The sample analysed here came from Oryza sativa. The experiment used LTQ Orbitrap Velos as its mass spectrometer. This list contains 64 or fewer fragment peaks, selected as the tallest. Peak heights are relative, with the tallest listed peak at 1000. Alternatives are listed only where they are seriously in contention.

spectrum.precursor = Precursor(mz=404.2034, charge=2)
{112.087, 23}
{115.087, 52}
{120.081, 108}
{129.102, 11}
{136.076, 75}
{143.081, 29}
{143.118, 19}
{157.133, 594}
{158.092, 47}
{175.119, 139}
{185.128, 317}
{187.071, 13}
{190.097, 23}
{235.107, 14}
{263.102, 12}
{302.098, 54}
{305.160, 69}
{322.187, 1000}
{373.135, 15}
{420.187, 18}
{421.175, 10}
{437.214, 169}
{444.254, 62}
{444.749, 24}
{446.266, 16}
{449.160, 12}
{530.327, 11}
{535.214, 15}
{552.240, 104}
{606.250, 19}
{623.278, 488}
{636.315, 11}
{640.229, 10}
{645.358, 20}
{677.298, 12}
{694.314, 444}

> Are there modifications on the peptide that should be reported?
Modified: yes (oxidation on M6).

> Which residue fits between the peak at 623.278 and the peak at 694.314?
For a gap of 71.036, the match is alanine (A), with residue mass 71.037.

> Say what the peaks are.
175.119: y1 +R | 623.278: y5 | 694.314: y6 +A | 185.128: b2 +LA | 158.092: y1-NH3 | 606.250: y5-NH3 | 677.298: y6-NH3 | 157.133: a2 | 112.087: imm(R-NH3)

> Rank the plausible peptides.
LASVDM[Oxidation]R (prob. 98%)

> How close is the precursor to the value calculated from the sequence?
The calculated m/z equals 404.2051; accordingly, the error equals -4.2 ppm.

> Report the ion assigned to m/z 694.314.
Identity of m/z 694.314: y6 - the last 6 residues (ASVDMR), charge 1+.